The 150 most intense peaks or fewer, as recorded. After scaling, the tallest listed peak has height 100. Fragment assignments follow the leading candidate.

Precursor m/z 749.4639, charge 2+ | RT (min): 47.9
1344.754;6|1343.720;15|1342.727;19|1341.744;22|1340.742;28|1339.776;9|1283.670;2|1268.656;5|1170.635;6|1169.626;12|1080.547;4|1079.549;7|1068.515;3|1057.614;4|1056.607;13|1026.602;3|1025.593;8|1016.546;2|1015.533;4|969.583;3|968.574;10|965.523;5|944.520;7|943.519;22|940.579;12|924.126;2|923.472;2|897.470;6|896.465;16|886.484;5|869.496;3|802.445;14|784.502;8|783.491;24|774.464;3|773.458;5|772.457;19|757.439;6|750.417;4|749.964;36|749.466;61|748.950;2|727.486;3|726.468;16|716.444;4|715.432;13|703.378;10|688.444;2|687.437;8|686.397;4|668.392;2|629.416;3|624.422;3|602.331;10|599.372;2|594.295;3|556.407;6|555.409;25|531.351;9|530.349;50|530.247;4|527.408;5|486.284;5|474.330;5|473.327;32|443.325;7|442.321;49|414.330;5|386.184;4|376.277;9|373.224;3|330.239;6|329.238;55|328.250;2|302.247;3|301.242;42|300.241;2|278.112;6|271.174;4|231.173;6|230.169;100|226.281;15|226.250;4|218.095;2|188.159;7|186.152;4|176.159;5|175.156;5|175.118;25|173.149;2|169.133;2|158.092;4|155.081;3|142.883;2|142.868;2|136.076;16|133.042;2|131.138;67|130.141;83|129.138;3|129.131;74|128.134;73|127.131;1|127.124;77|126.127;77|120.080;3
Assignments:
y1 376.28
y2 473.33
y3 530.35
y4 629.42
y5 726.47
y6 783.49
y7 943.52
y8 1056.61
b1 329.24
b2 442.32
b3 555.41
b4 715.43
b5 772.46
b7 968.57
b8 1025.59
a1 301.24
a2 414.33
a3 527.41
a4 687.44
a7 940.58
precursor(2+) 749.47
int GP 155.08
imm C(cam) 133.04
intact tag 230.17
reporter 126.13
reporter 127.12
reporter 127.13
reporter 128.13
reporter 129.13
reporter 129.14
reporter 130.14
reporter 131.14
intact tag M+1 231.17
a1 M+1 302.25
b1 M+1 330.24
b2 M+1 443.33
y2 M+1 474.33
y3 M+1 531.35
b3 M+1 556.41
a4 M+1 688.44
precursor(2+) M+1 749.96
b5 M+1 773.46
b5 M+2 774.46
y7 M+1 944.52
b7 M+1 969.58
b8 M+1 1026.60
y8 M+1 1057.61
Ranking: {"(tmt)-VLLC(cam)GPVGPK(tmt)": "confident, 99%"}
Calculated mass: 1496.9155 Da
Mass error: -1.5 ppm
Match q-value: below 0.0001
Protein: ADP-dependent glucokinase (ADPGK, Q9BRR6)
Location: 175-184
Protein's organism: Homo sapiens
Measured neutral mass: 1496.913 Da
Order not shown by the fragments: none

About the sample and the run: The material is from Homo sapiens. Recorded for this sample: strain: SaOS-2; material: osteosarcoma cells; tmt mix: MST4 overexpression and empty vector control, three replicates each. Cleaved with trypsin. Instrument = Orbitrap Fusion; fragmentation = HCD.